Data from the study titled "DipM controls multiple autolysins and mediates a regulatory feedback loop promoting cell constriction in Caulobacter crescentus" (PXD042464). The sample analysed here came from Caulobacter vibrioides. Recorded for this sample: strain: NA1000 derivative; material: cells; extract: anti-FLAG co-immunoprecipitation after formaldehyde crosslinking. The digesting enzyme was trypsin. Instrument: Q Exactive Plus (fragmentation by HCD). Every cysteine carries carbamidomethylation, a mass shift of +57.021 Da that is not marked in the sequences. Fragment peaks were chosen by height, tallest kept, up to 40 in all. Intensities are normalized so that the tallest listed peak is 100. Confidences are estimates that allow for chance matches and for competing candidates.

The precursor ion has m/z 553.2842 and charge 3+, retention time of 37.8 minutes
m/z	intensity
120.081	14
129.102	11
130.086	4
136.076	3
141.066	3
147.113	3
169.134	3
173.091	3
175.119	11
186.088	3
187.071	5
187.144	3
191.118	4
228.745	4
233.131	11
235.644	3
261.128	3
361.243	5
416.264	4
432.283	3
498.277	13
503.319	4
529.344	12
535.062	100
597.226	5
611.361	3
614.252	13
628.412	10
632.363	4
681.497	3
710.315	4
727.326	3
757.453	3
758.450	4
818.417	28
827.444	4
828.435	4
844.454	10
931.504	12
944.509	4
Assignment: ANQDNALLGEEAATLK (confident)
Formula: C69H116N20O27 | Calculated mass: 1656.8319 Da | Precursor error: -0.7 ppm | Bonds covered: 9 of 15 | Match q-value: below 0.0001 | From protein: Intermediate filament-like cell shape determinant creS (creS, A0A0H3CD98) | Organism: Caulobacter vibrioides | Stretches of unproven order: A1-N2, Q3-A6, G9-E10, T14-L15
Peak annotations: 129.102 -> y1-H2O; 130.086 -> y1-NH3; 147.113 -> y1; 186.088 -> b2; 361.243 -> y3; 432.283 -> y4; 503.319 -> y5; 597.226 -> b6-NH3; 614.252 -> b6; 632.363 -> y6; 710.315 -> b7-NH3; 727.326 -> b7; 818.417 -> y8; 931.504 -> y9
Probable co-eluting peptide: RVNQLTDAEVLQIR, charge 3, m/z 552.31; its peaks: 175.119 -> y1; 416.264 -> y3; 498.277 -> b4; 529.344 -> y4; 611.361 -> b5; 628.412 -> y5; 757.453 -> y6